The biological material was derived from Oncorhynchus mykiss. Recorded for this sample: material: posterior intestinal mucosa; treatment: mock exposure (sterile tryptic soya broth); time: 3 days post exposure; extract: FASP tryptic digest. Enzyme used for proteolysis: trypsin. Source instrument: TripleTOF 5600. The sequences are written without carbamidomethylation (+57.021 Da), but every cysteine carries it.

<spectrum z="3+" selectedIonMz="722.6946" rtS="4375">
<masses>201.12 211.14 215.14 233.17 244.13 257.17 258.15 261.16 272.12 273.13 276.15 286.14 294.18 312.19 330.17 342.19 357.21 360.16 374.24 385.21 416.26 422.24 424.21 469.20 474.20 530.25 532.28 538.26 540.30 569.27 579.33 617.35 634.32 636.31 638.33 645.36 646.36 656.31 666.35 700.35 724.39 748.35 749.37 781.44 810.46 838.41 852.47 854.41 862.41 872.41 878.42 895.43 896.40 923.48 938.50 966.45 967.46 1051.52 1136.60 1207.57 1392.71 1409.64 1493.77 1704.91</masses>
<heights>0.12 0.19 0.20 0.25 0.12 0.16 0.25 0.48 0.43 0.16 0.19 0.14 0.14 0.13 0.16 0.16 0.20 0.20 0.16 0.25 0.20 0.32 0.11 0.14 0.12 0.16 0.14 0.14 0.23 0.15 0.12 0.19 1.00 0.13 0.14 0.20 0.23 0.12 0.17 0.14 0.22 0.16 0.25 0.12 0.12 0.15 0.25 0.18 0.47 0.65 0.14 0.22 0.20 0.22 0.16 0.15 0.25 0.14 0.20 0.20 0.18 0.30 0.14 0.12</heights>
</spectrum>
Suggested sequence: GDVLFLIDSSGSINNPDFQK (high, 90%)
Modifications: none
Theoretical neutral mass: 2165.0641 Da
Precursor mass error: -1.0 ppm
Bonds covered: 8 of 19
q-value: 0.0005
Measured neutral mass: 2165.062 Da
Order not shown by the fragments: G1-V3, I7-I13, P16-D17, F18-K20
Identified fragments: {"244.13": "a3", "272.12": "b3", "357.21": "a4", "360.16": "internal-PDF", "385.21": "b4", "422.24": "y3", "474.20": "internal-NPDF", "532.28": "b5", "634.32": "y5", "645.36": "b6", "748.35": "y6", "862.41": "y7"}